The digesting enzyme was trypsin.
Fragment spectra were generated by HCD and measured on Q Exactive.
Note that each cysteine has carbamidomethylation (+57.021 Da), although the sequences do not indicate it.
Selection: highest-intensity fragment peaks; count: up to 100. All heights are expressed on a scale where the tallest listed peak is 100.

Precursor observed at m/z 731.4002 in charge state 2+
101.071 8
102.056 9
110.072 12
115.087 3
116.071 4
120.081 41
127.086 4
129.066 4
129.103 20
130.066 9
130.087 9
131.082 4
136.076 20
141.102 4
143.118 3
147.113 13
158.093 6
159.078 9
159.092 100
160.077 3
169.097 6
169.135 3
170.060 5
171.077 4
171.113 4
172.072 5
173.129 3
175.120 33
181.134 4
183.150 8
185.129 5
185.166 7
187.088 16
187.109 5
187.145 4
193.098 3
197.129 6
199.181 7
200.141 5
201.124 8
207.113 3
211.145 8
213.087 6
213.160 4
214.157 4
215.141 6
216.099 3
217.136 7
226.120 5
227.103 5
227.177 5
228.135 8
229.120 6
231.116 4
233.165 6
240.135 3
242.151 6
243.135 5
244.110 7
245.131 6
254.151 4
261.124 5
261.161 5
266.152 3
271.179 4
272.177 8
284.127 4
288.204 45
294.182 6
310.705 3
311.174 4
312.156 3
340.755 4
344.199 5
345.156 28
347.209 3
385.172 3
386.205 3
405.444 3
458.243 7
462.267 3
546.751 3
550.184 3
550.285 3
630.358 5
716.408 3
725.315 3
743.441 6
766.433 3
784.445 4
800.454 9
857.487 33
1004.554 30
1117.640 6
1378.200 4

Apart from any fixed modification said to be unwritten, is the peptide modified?
No, none.

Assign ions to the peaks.
imm. Q: 101.071
imm. F: 120.081
a2: 131.082
internal GL-28: 143.118
y1-17: 158.093
b2: 159.078
imm. W: 159.092
internal GL: 171.113
y1: 175.120
internal LV-28: 185.166
internal VQ-28: 200.141
internal DI-28: 201.124
internal LV: 213.160
internal VQ: 228.135
internal DI: 229.120
internal LF-28: 233.165
internal GW: 244.110
internal LF: 261.161
y2-17: 271.179
y2: 288.204
b3: 345.156
y3-17: 386.205
b4: 458.243
y5: 630.358
y6: 743.441
y8: 857.487
y9: 1004.554
y10: 1117.640

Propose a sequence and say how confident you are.
- TGWLFGGLVQDIR, 99%

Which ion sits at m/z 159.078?
It is b2 at m/z 159.078: the first 2 residues (TG), charge 1+.

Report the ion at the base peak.
The annotation at m/z 159.092 is imm. W, which stands for the immonium ion of tryptophan.